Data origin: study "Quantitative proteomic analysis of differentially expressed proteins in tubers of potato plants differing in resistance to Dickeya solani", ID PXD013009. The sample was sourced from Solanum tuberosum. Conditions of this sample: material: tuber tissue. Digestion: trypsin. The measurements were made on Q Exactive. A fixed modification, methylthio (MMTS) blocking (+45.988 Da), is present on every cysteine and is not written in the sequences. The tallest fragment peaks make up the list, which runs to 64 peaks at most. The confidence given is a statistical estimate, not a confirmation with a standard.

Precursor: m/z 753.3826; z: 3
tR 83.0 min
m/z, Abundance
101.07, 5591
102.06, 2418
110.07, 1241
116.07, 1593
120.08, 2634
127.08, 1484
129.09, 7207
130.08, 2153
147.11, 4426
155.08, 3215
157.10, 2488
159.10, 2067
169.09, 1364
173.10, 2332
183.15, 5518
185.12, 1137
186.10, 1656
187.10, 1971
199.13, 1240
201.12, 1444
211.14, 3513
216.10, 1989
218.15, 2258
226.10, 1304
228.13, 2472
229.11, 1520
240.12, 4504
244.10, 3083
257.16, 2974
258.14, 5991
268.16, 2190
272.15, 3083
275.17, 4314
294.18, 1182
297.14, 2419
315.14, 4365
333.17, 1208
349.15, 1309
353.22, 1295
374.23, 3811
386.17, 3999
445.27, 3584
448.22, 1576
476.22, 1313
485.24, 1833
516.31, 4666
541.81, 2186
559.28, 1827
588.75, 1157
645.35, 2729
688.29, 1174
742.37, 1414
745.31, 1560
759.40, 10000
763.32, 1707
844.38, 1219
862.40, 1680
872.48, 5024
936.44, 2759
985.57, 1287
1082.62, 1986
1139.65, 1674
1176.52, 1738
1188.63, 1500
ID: VGDGFTEGVEQGPLINEAAVQK
Estimated probability: 99%
Close rivals: none
PTMs: none; Error: +1.5 ppm; Share of listed intensity explained: 39%; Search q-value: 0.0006; Precursor neutral mass: 2257.126 Da; Order not shown by the fragments: V1-G2, D3-F5, T6-G8, E10-Q11, Q21-K22
Peak annotations: immonium E (102.06), immonium F (120.08), b2+ (157.10), y2+ (275.17), y3+ (374.23), internal-NEAA (386.17), y4+ (445.27), a5+ (448.22), b5+ (476.22), y5+ (516.31), y10++ (541.81), y6+ (645.35), b7-H2O+ (688.29), y7-NH3+ (742.37), b8-H2O+ (745.31), y7+ (759.40), b8+ (763.32), b9-H2O+ (844.38), b9+ (862.40), y8+ (872.48), y9+ (985.57), y10+ (1082.62), y11+ (1139.65), b12+ (1176.52)